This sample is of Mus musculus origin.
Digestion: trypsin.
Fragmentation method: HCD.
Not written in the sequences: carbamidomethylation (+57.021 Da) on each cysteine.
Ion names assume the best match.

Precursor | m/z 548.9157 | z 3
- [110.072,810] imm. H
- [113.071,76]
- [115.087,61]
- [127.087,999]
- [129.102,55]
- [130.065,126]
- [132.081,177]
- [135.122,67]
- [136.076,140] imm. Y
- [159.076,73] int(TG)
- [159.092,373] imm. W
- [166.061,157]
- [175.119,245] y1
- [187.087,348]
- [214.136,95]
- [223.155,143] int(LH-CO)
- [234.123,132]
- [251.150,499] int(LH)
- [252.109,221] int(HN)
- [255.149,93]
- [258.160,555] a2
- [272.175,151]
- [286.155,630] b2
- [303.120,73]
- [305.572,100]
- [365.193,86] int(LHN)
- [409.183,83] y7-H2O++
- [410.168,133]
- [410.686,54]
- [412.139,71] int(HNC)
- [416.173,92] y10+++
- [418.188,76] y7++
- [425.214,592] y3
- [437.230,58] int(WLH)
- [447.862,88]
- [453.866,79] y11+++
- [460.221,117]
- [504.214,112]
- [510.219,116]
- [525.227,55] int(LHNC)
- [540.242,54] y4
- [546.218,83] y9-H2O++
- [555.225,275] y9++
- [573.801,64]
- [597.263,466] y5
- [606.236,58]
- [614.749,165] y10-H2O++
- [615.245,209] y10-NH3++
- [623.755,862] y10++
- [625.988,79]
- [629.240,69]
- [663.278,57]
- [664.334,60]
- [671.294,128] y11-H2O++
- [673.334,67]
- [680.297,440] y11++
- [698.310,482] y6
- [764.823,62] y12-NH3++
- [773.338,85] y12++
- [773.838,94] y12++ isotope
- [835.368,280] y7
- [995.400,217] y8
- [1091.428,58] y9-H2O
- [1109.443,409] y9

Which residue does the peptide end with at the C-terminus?
It is arginine (R).

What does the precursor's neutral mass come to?
First m/z − 1.00728, then × 3: 1643.725 Da.

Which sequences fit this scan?
  VWLHNCHTGDSYR	99%